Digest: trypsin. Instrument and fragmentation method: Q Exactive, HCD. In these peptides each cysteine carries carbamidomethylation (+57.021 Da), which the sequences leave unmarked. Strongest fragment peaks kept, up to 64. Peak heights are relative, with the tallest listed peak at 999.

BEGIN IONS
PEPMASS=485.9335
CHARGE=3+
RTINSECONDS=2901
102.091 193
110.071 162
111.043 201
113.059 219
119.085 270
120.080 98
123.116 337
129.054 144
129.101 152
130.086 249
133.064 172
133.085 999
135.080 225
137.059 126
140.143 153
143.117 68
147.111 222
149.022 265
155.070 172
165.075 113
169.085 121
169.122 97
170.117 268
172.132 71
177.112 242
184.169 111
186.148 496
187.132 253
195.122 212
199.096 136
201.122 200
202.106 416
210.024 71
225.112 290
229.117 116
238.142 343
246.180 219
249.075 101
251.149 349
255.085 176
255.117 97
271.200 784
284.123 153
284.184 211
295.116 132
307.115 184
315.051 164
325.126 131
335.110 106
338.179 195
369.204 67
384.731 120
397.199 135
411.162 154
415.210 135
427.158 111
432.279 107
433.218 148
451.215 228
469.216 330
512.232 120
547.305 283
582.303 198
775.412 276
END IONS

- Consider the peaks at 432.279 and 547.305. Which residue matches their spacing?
  The spacing of 115.026 matches aspartate (D), whose residue mass is 115.027.

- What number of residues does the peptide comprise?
  13 residues in total.

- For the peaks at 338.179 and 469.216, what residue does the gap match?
  The distance between the peaks is 131.037, which fits the residue mass of methionine (M), 131.040.

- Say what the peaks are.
  110.07 = imm(H) | 129.10 = y1-H2O | 130.09 = y1-NH3 | 147.11 = y1 | 246.18 = y2 | 251.15 = b2 | 338.18 = b3 | 432.28 = y4 | 469.22 = b4 | 547.31 = y5 | 582.30 = b5 | 775.41 = y7

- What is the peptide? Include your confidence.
  * LHSMIVDLDSVVK, 0.99

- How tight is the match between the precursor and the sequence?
  Theory gives m/z 485.9340; the error is then -1.1 ppm.

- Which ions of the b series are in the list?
  b2, b3, b4 and b5.

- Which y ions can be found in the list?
  y1, y2, y4, y5 and y7.

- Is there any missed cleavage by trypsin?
  It has none.